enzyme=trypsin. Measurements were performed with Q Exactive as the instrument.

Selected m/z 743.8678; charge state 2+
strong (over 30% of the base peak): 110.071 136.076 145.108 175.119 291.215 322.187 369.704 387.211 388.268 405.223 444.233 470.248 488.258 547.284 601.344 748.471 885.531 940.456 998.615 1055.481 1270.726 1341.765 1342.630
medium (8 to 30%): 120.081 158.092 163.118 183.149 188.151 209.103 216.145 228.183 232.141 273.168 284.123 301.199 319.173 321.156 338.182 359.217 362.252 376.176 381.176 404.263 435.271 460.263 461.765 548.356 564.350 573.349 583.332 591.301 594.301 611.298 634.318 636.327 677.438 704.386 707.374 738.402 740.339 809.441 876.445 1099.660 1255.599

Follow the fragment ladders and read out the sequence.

Taking the precursor at m/z 743.8678 with its charge of 2+, we get a neutral mass of 1485.721 Da.

With water plus a proton (19.018) as the starting point, the y ladder from the C-terminus reads:
y1 175.119: +156.101 = R
y ion 611.298: +436.179 = an unread stretch
y ion 740.339: +129.041 = E
y ion 940.456: +200.117 = tentatively L/I + S, or T + V, order unknown
y ion 1055.481: +115.025 = D
y ion 1255.599: +200.118 = tentatively L/I + S, or T + V, order unknown
From the final y ion to the whole peptide (MH+): 231.13 = S with the terminal +144.10

b ions, from the N-terminus, starting at a proton (1.007):
b1 232.141: +231.134 = S with the terminal +144.10
b2 319.173: +87.032 = S
b4 547.284: +228.111 = tentatively D + L/I, or E + V, or M + P, order unknown
b5 634.318: +87.034 = S
b7 876.445: +242.127 = tentatively E + L/I, order unknown

Given the precursor mass, the b ion at 319.173 and the y ion at 1055.481 break bonds that are 113.08 apart: L/I
Given the precursor mass, the b ion at 634.318 and the y ion at 740.339 break bonds that are 113.08 apart: L/I

These singly charged ions give only part of the sequence: (+144.10)-SSLDSLE{436.179}R. Each L may be isoleucine.

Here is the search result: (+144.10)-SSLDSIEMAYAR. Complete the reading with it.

The gap of 436.179 is MAYA, calculated 436.178.
Calculated mass 1485.726 Da; observed 1485.721 Da.

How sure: 98%
Fragment assignments:
136.08,Y immonium
145.11,tag ion
158.09,y1-NH3
175.12,y1
232.14,b1
319.17,b2
404.26,a3
547.28,b4
611.30,y5
634.32,b5
740.34,y6
876.45,b7
940.46,y8
1055.48,y9
1255.60,y11